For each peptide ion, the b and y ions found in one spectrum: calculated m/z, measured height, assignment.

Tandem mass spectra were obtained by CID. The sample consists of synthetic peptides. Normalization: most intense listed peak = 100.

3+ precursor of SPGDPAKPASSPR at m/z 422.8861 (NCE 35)
	136.589 (0.1%) y2 2+
	175.119 (0.2%) y1
	180.106 (0.1%) y3 2+
	185.092 (6.8%) b2
	242.114 (2.5%) b3
	272.172 (0.6%) y2
	307.666 (37.8%) y6 2+
	327.166 (0.7%) b7 2+
	357.140 (27.2%) b4
	359.204 (1.6%) y3
	371.714 (4.0%) y7 2+
	375.693 (2.2%) b8 2+
	407.233 (1.7%) y8 2+
	411.211 (7.6%) b9 2+
	446.236 (9.0%) y4
	454.727 (0.8%) b10 2+
	455.759 (100.0%) y9 2+
	498.243 (0.3%) b11 2+
	513.272 (9.6%) y10 2+
	517.273 (4.2%) y5
	525.230 (6.1%) b6
	541.783 (47.4%) y11 2+
	546.770 (0.2%) b12 2+
	590.309 (7.5%) y12 2+
	614.326 (20.3%) y6
	653.325 (9.1%) b7
	742.421 (0.5%) y7
	750.378 (0.1%) b8
	813.458 (0.1%) y8
	821.415 (0.1%) b9
	908.447 (0.1%) b10
	910.510 (0.1%) y9
	995.479 (0.1%) b11

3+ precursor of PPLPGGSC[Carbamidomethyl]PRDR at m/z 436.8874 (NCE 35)
	145.577 (0.1%) y2 2+
	175.119 (12.5%) y1
	195.113 (2.9%) b2
	223.627 (1.1%) y3 2+
	272.154 (1.8%) y4 2+
	290.146 (1.3%) y2
	308.197 (10.7%) b3
	352.169 (0.5%) y5 2+
	395.685 (1.4%) y6 2+
	405.250 (4.5%) b4
	424.196 (3.1%) y7 2+
	446.247 (0.3%) y3
	452.706 (10.3%) y8 2+
	462.271 (1.2%) b5
	510.258 (1.4%) b10 2+
	519.293 (2.7%) b6
	543.300 (1.1%) y4
	557.775 (29.2%) y10 2+
	567.772 (19.3%) b11 2+
	606.301 (100.0%) y11 2+
	606.325 (100.0%) b7
	703.330 (0.2%) y5
	766.355 (0.4%) b8
	790.362 (0.1%) y6
	847.384 (0.1%) y7
	863.408 (0.1%) b9
	904.405 (0.2%) y8
	1001.458 (0.4%) y9
	1019.509 (0.1%) b10

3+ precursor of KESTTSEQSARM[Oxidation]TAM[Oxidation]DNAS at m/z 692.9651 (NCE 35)
	258.145 (0.6%) b2
	274.140 (1.0%) b5 2+
	291.130 (0.9%) y3
	345.177 (0.4%) b3
	382.177 (0.4%) b7 2+
	406.157 (4.0%) y4
	446.206 (2.3%) b8 2+
	446.225 (2.3%) b4
	489.722 (3.6%) b9 2+
	514.710 (1.4%) y9 2+
	525.241 (2.0%) b10 2+
	547.272 (2.1%) b5
	550.229 (1.1%) y10 2+
	553.192 (7.2%) y5
	593.745 (2.3%) y11 2+
	603.291 (12.0%) b11 2+
	624.229 (5.3%) y6
	634.304 (77.6%) b6
	657.774 (23.3%) y12 2+
	676.809 (16.3%) b12 2+
	722.296 (0.9%) y13 2+
	725.277 (3.5%) y7
	727.333 (19.2%) b13 2+
	762.852 (68.9%) b14 2+
	763.347 (68.9%) b7
	816.335 (1.0%) y15 2+
	836.369 (96.5%) b15 2+
	872.312 (2.2%) y8
	891.405 (3.4%) b8
	893.883 (40.9%) b16 2+
	910.375 (1.6%) y17 2+
	950.904 (100.0%) b17 2+
	974.897 (2.5%) y18 2+
	978.437 (3.8%) b9
	986.423 (31.1%) b18 2+
	1028.414 (1.6%) y9
	1049.475 (1.5%) b10
	1099.451 (0.6%) y10
	1186.483 (0.5%) y11
	1205.576 (0.1%) b11
	1314.541 (0.1%) y12
	1443.584 (0.1%) y13

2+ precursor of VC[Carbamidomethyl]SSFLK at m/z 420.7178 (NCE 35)
	147.113 (2.1%) y1
	247.652 (0.1%) y4 2+
	260.106 (29.0%) b2
	260.197 (29.0%) y2
	347.138 (1.2%) b3
	371.184 (10.9%) y6 2+
	407.265 (1.2%) y3
	434.170 (0.1%) b4
	494.297 (4.3%) y4
	581.239 (100.0%) b5
	581.329 (100.0%) y5
	694.323 (2.0%) b6
	741.360 (29.0%) y6

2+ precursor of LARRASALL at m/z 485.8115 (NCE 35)
	185.128 (6.1%) b2
	245.186 (2.8%) y2
	249.169 (2.7%) b4 2+
	316.223 (1.9%) y3
	328.204 (4.7%) b6 2+
	341.230 (5.4%) b3
	363.722 (7.0%) b7 2+
	393.751 (21.8%) y7 2+
	403.255 (5.7%) y4
	420.264 (64.6%) b8 2+
	429.269 (100.0%) y8 2+
	474.292 (8.5%) y5
	497.331 (2.6%) b4
	568.368 (1.3%) b5
	630.393 (2.8%) y6
	655.400 (6.4%) b6
	726.437 (1.5%) b7
	786.494 (8.9%) y7
	839.521 (9.6%) b8
	857.532 (3.6%) y8

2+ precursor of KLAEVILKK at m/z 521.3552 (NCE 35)
	147.113 (1.8%) y1
	242.186 (18.7%) b2
	251.192 (0.5%) y4 2+
	271.171 (0.5%) b5 2+
	275.208 (9.8%) y2
	313.223 (15.4%) b3
	365.247 (0.2%) y6 2+
	388.292 (7.8%) y3
	400.766 (5.4%) y7 2+
	442.266 (4.4%) b4
	448.302 (53.9%) b8 2+
	457.308 (63.2%) y8 2+
	501.376 (16.8%) y4
	541.334 (12.7%) b5
	600.444 (18.8%) y5
	654.419 (22.9%) b6
	729.487 (17.2%) y6
	767.503 (57.5%) b7
	800.524 (100.0%) y7
	895.598 (76.1%) b8
	913.608 (96.3%) y8

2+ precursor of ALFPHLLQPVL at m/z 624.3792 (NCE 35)
	185.128 (1.0%) b2
	231.170 (2.9%) y2
	328.223 (60.7%) y3
	332.197 (3.7%) b3
	340.200 (0.3%) b6 2+
	410.258 (0.6%) y7 2+
	429.250 (0.1%) b4
	456.282 (8.9%) y4
	458.784 (1.8%) y8 2+
	460.771 (1.5%) b8 2+
	509.298 (24.8%) b9 2+
	532.319 (28.4%) y9 2+
	558.832 (89.2%) b10 2+
	566.309 (1.4%) b5
	569.366 (2.7%) y5
	679.393 (1.7%) b6
	682.450 (0.7%) y6
	792.477 (12.4%) b7
	819.509 (0.5%) y7
	916.561 (15.4%) y8
	920.535 (100.0%) b8
	1017.588 (0.3%) b9
	1063.630 (4.9%) y9
	1116.656 (2.5%) b10
	1176.714 (0.1%) y10

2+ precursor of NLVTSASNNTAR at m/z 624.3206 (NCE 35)
	175.119 (0.1%) y1
	228.134 (12.3%) b2
	246.156 (1.7%) y2
	327.203 (37.5%) b3
	347.204 (3.5%) y3
	367.183 (0.1%) y7 2+
	428.250 (10.9%) b4
	461.223 (7.5%) y9 2+
	461.247 (7.5%) y4
	510.757 (18.8%) y10 2+
	515.282 (3.9%) b5
	567.299 (2.7%) y11 2+
	575.290 (22.5%) y5
	586.320 (10.8%) b6
	662.322 (36.3%) y6
	673.352 (6.1%) b7
	733.359 (22.8%) y7
	787.394 (2.1%) b8
	820.391 (29.3%) y8
	901.437 (2.6%) b9
	921.438 (100.0%) y9
	1002.485 (4.0%) b10
	1020.507 (33.7%) y10
	1073.522 (2.7%) b11
	1133.591 (0.1%) y11

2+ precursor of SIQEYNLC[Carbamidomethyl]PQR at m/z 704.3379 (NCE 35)
	201.123 (0.6%) b2
	303.178 (1.2%) y2
	329.182 (5.0%) b3
	337.176 (0.1%) y5 2+
	394.198 (0.3%) y6 2+
	400.230 (100.0%) y3
	458.225 (8.6%) b4
	540.251 (0.6%) y8 2+
	560.261 (97.6%) y4
	604.280 (79.4%) y9 2+
	621.288 (11.1%) b5
	660.822 (2.4%) y10 2+
	673.345 (22.4%) y5
	735.331 (7.8%) b6
	787.388 (31.4%) y6
	848.415 (46.9%) b7
	950.451 (28.8%) y7
	1008.445 (53.4%) b8
	1079.494 (26.4%) y8
	1105.498 (1.1%) b9
	1207.552 (6.0%) y9
	1233.557 (9.0%) b10

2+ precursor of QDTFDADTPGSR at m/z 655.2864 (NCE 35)
	244.093 (6.8%) b2
	262.151 (1.3%) y2
	316.654 (0.2%) y6 2+
	319.172 (2.7%) y3
	345.140 (4.0%) b3
	352.172 (0.1%) y7 2+
	409.686 (0.2%) y8 2+
	416.225 (100.0%) y4
	483.220 (2.9%) y9 2+
	492.209 (3.3%) b4
	517.273 (64.3%) y5
	533.744 (3.7%) y10 2+
	591.257 (10.1%) y11 2+
	607.236 (9.2%) b5
	632.300 (46.3%) y6
	678.273 (4.7%) b6
	703.337 (50.0%) y7
	793.300 (14.6%) b7
	818.364 (47.6%) y8
	894.348 (15.1%) b8
	965.432 (18.7%) y9
	991.400 (0.4%) b9
	1048.422 (2.4%) b10
	1066.480 (19.0%) y10
	1135.454 (1.0%) b11
	1181.507 (2.0%) y11

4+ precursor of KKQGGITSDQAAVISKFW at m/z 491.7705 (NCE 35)
	148.097 (0.1%) b4 3+
	167.104 (0.1%) b5 3+
	193.132 (0.1%) b3 2+
	205.097 (6.0%) y1
	221.642 (0.3%) b4 2+
	238.482 (0.1%) b7 3+
	240.634 (0.2%) y3 2+
	250.153 (0.2%) b5 2+
	257.197 (0.3%) b2
	267.492 (0.1%) b8 3+
	284.150 (1.1%) y4 2+
	306.695 (2.4%) b6 2+
	340.692 (0.4%) y5 2+
	348.521 (4.8%) b10 3+
	352.166 (4.4%) y2
	357.219 (1.3%) b7 2+
	385.256 (0.6%) b3
	400.735 (1.3%) b8 2+
	425.745 (7.1%) y7 2+
	442.277 (1.8%) b4
	458.248 (5.7%) b9 2+
	480.261 (22.1%) y3
	495.607 (0.3%) b15 3+
	499.299 (0.5%) b5
	525.293 (0.8%) y9 2+
	538.305 (3.5%) b16 3+
	567.293 (69.3%) y4
	612.383 (4.3%) b6
	612.660 (4.3%) y17 3+
	626.322 (2.5%) y11 2+
	642.849 (100.0%) b13 2+
	676.846 (0.6%) y12 2+
	680.377 (100.0%) y5
	699.391 (12.9%) b14 2+
	713.430 (0.6%) b7
	733.388 (0.3%) y13 2+
	742.907 (1.7%) b15 2+
	779.445 (39.6%) y6
	790.409 (0.2%) y15 2+
	800.462 (0.4%) b8
	806.954 (3.9%) b16 2+
	850.482 (5.0%) y7
	854.439 (0.2%) y16 2+
	880.489 (0.1%) b17 2+
	915.489 (0.3%) b9
	918.486 (0.1%) y17 2+
	921.519 (0.3%) y8
	1043.548 (0.1%) b10
	1114.585 (0.1%) b11
	1185.622 (0.1%) b12
	1284.691 (0.1%) b13